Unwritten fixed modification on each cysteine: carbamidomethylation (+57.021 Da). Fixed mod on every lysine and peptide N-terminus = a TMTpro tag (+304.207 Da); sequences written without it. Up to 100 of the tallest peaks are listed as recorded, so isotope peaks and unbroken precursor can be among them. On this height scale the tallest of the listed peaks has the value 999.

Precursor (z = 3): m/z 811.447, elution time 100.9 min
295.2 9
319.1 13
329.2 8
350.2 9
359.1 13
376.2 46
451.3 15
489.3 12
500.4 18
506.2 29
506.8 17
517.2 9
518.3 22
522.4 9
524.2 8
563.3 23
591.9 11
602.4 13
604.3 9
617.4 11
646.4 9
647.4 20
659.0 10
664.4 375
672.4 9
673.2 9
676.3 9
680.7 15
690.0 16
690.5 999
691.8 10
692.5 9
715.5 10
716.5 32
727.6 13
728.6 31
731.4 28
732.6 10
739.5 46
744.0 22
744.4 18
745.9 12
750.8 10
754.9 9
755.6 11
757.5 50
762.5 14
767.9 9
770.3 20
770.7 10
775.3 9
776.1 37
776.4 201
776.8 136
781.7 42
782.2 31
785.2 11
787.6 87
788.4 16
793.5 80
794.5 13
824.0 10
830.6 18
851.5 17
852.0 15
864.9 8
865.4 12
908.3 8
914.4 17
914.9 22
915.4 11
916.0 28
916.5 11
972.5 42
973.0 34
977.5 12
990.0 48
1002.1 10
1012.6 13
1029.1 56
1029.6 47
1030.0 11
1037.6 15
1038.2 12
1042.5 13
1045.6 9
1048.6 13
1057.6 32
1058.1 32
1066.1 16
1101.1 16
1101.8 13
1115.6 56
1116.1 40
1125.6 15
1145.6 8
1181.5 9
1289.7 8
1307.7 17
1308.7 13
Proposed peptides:
1. GVGVVAPGAIGSDAFVELLGSGR 90%
Modified residues: only the fixed ones | Calculated mass: 2431.3396 Da | Intensity explained: 12% | Backbone bonds with an ion: 9 of 22 | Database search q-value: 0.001 | Protein's organism: Streptomyces formicae | Termini: one end was not made by the enzyme | Order not fixed by the main ion series: G1-G3, P7-A14, F15-V16, S21-R23
Fragment annotation:
ion	m/z
y4	376.2
b3	518.3
b5	716.5
b14++	728.6
y7	731.4
y7 isotope	732.6
b6	787.6
b6 isotope	788.4
b17++	916.0
b18++	972.5
b19++	1029.1
b20++	1057.6

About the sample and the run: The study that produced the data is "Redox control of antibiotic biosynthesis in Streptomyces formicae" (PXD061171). This one is from Streptomyces formicae. Sample conditions: material: whole-cell biomass; medium: SFM agar; time: 5 days growth. Protein cleavage by trypsin. These are CID spectra acquired on Orbitrap Eclipse. Fragment masses are of low resolution, good to about 0.5 m/z.